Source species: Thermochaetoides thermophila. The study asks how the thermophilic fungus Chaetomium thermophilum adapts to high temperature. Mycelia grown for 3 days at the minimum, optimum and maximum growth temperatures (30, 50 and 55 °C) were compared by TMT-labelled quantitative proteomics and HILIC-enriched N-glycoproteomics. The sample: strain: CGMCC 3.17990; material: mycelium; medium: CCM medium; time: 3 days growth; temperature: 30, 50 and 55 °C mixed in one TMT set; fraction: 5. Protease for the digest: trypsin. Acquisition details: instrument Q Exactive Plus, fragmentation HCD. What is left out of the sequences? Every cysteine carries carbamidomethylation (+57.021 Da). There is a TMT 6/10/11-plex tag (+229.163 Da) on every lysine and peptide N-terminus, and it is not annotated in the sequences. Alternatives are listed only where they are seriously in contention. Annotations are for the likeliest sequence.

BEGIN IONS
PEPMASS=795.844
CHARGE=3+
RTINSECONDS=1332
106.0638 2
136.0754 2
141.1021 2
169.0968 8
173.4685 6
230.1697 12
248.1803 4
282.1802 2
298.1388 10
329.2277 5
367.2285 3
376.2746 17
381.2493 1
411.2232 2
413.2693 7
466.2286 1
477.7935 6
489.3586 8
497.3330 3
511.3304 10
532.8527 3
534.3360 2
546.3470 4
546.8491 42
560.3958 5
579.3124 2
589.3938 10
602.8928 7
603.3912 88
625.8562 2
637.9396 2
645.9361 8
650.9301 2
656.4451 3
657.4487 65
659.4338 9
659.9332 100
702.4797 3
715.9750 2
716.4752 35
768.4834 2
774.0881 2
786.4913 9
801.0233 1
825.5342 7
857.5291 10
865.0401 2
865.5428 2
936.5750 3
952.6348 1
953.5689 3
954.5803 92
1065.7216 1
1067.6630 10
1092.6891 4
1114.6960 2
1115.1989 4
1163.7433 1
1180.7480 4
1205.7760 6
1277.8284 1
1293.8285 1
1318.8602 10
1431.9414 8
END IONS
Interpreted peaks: y1 +K 376.2746, y2 +L 489.3586, y3 +A 560.3958, y4 +P 657.4487, y4²⁺ 329.2277, y5 +E 786.4913, y6 +A 857.5291, y7 +P 954.5803, y7²⁺ 477.7935, y8 +I 1067.6630, y8²⁺ 534.3360, y9 +I 1180.7480, y10 +I 1293.8285, b1 +H 367.2285, b3 +TK 825.5342, b3²⁺ 413.2693, b5²⁺ +PV 511.3304, b6 +A 1092.6891, b6²⁺ 546.8491, b7 +I 1205.7760, b7²⁺ 603.3912, b8 +I 1318.8602, b8²⁺ 659.9332, b9 +I 1431.9414, b9²⁺ 716.4752, b12²⁺ +PAE 865.0401, y5-H2O 768.4834, y7-H2O 936.5750, b8-H2O²⁺ 650.9301, PA-CO internal 141.1021, PA internal 169.0968, IPA internal 282.1802, PAE internal 298.1388, PVAI internal 381.2493, IPAE internal 411.2232, PAEPA internal 466.2286, PAEPAL internal 579.3124, cleaved tag 230.1697, b12²⁺ 13C 865.5428
Best hit: HTKPVAIIIPAEPALK - 99%
Formula: C104[13C]12H196N23[15N]3O26
Calculated monoisotopic mass: 2384.5128 Da
Share of listed intensity explained: 87%
Bonds covered: 13 of 15
Measured neutral mass: 2384.510 Da